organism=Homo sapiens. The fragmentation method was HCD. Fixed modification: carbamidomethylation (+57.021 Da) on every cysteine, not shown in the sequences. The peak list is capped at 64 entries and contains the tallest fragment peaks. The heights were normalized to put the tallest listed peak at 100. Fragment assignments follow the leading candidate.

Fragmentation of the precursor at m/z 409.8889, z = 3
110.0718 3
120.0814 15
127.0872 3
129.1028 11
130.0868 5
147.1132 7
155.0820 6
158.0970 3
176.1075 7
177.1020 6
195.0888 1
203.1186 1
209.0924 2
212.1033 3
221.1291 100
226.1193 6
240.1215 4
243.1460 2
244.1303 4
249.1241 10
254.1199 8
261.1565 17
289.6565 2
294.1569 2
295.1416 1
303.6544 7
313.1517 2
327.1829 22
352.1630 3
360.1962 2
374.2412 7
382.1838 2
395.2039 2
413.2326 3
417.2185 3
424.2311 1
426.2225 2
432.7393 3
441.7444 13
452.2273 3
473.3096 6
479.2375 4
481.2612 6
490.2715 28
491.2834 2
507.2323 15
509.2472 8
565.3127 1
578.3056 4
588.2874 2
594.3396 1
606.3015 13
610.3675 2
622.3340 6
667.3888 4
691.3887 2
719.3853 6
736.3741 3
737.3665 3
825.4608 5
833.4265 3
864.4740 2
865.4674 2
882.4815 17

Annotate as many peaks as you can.
ion	m/z
a2	221.13
y10 2+	490.27
y10 3+	327.18
y2	261.16
y9	882.48
int(PGGTGH)	507.23
imm. F	120.08
y9 2+	441.74
y1-H2O	129.10
b2	249.12
y3	374.24
y1	147.11
y10-H2O 2+	481.26
y4	473.31
int(PG)	155.08
y8	825.46
y1-NH3	130.09
y2-NH3	244.13
y6	667.39
imm. H	110.07
int(PGG)	212.10
y8 2+	413.23
int(PG-CO)	127.09
y9-H2O 2+	432.74
y5	610.37
y9-H2O	864.47
int(GHV)	294.16
int(TGHV)	395.20
y2-H2O	243.15
int(PGGT)	313.15
int(GH)	195.09

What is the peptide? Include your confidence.
1) TFPGGTGHVINK	very high